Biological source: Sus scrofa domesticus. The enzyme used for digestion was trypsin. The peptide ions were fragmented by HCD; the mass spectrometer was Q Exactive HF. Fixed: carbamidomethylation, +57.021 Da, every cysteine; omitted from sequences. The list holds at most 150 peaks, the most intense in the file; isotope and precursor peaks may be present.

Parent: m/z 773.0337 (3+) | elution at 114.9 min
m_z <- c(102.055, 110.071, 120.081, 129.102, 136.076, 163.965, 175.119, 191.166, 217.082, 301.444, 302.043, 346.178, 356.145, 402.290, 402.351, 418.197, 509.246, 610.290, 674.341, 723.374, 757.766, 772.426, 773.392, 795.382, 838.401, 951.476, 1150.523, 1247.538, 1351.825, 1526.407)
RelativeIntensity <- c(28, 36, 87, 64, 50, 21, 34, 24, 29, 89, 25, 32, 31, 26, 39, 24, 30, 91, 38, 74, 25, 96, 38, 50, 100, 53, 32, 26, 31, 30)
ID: KPGMFFSPEESELDLTYGNR
Conf.: 90%
Could also be: none
PTMs: none
Theoretical neutral mass: 2316.0732 Da
Precursor mass error: +2.6 ppm
Bond coverage: 9 of 19
Protein match: Glucose-6-phosphate 1-dehydrogenase (G6PD, A0A0B8RVW4)
Location: 408-427
Organism: Sus scrofa
Precursor neutral mass: 2316.079 Da
Order taken from the database: K1-S7, P8-E10, S11-E12, G18-N19
Ions assigned: immonium E at 102.055; immonium F at 120.081; immonium Y at 136.076; y1 at 175.119; int(ES) at 217.082; y3 at 346.178; int(PEE) at 356.145; y4 at 509.246; y5 at 610.290; y6 at 723.374; b7 at 795.382; y7 at 838.401; y8 at 951.476; b10 at 1150.523